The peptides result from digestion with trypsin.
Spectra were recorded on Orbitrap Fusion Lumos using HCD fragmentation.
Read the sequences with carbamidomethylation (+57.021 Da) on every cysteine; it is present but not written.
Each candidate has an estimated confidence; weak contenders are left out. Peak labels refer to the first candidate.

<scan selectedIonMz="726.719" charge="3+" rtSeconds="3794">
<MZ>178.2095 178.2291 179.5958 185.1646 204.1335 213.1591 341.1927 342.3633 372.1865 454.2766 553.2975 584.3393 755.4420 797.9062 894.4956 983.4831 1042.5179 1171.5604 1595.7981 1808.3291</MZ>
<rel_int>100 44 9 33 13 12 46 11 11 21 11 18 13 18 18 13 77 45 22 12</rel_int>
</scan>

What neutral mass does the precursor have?
That works out to 2177.135 Da: (m/z − 1.00728) × 3.

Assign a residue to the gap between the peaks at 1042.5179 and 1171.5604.
Delta = 129.0425; match: glutamate (E) (residue mass 129.0426).

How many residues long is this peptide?
Residue count: 19.

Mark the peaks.
- y10+, 1042.52
- y3+, 341.19
- y11+, 1171.56
- a2+, 185.16
- y4+, 454.28
- b7+, 894.50
- y15++, 797.91
- b4+, 584.34
- y17++, 983.48
- y2+, 204.13
- y7+, 755.44
- b2+, 213.16
- int K[+114.0429]E, 372.19
- int PVNLE, 553.30

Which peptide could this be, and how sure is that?
1. VLK[+114.0429]EPVNLEGDDTSLIHGK (near certain)

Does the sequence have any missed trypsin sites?
No missed cleavages.